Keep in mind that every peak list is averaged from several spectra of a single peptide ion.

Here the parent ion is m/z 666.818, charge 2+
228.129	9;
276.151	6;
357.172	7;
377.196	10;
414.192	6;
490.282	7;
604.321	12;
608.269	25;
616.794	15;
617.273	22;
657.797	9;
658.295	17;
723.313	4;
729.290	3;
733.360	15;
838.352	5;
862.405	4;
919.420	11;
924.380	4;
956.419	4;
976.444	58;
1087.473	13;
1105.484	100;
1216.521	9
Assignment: VQEGGEENLTEK (high, 99%)
Monoisotopic mass: 1331.6205 Da
Share of listed intensity explained: 93%
Backbone bonds with an ion: 10 of 11
Explained peaks:
- 276.15: y2
- 377.20: y3
- 490.28: y4
- 604.32: y5
- 733.36: y6
- 862.41: y7
- 919.42: y8
- 976.44: y9
- 1105.48: y10
- 617.27: y11++
- 228.13: b2
- 357.17: b3
- 414.19: b4
- 729.29: b7
- 956.42: b9
- 1087.47: y10-H2O
- 1216.52: y11-NH3
- 608.27: y11-H2O++
- 657.80: precursor-H2O++
- 658.30: precursor-NH3++

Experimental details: Organism of origin: Zea mays. Fragmentation method: CID.